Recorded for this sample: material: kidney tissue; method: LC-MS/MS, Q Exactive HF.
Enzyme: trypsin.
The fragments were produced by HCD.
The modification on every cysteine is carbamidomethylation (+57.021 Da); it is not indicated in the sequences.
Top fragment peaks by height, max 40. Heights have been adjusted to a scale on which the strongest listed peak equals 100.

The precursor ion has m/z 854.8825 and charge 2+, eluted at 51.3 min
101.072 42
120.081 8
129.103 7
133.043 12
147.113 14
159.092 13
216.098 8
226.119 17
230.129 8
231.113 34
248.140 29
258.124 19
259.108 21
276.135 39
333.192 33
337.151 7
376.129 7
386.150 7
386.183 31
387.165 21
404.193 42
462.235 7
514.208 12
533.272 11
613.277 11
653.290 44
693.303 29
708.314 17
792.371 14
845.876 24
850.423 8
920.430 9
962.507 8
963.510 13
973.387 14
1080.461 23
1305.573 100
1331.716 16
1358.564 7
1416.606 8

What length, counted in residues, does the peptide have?
Residue count: 13.

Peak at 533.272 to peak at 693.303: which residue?
The difference is 160.031, which corresponds to cysteine (C) with carbamidomethylation, residue mass 160.031.

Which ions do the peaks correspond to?
101.072 → a1
120.081 → F immonium
129.103 → y1-H2O
133.043 → C(cam) immonium
147.113 → y1
159.092 → W immonium
226.119 → int(QP)
248.140 → a2
258.124 → b2-H2O
259.108 → b2-NH3
276.135 → b2
333.192 → y2
386.150 → int(PQC)
386.183 → b3-H2O
387.165 → b3-NH3
404.193 → b3
462.235 → y3
514.208 → int(QPQC)
533.272 → y4
613.277 → int(PQCQV)
653.290 → y10^2
693.303 → y5
708.314 → y11-H2O^2
792.371 → y6
845.876 → parent-H2O^2
920.430 → y7
1080.461 → y8
1305.573 → y10
1358.564 → b11-H2O
1416.606 → y11-NH3

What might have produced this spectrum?
- QFQPQCQVCAEWK - 99%

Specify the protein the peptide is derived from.
Uncharacterized protein CXorf38 (CXorf38, Q8TB03), residues 72 to 84.

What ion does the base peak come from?
m/z 1305.573 is y10: the last 10 residues (PQCQVCAEWK), charge 1+.

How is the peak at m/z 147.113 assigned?
m/z: 147.113 | Ion: y1 | Description: the last residue (K), charge 1+